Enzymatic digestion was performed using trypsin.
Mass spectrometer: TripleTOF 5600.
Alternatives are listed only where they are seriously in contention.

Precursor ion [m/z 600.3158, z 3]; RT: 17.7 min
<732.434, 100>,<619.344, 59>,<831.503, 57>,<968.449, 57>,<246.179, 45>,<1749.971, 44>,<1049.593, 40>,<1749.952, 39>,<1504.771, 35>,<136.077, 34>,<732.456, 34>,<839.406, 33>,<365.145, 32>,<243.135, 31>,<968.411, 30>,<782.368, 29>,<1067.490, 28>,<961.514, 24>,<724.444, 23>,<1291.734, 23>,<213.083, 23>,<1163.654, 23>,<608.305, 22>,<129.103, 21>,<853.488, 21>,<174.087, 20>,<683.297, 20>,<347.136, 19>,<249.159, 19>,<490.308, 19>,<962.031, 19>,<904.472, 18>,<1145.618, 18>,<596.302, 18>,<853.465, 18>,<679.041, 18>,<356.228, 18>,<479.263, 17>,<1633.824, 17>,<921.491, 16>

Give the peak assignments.
| m/z | ion |
|---|---|
| 246.179 | y2 +VK |
| 490.308 | y4 +LM |
| 619.344 | y5 +E |
| 732.434 | y6 +I |
| 831.503 | y7 +V |
| 596.302 | b6 |
| 782.368 | b8 +GE |
| 839.406 | b9 +G |
| 968.449 | b10 +E |
| 1067.490 | b11 +V |
| 129.103 | y1-H2O |

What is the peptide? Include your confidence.
VPDIGNGEGEVIELMVK (99%)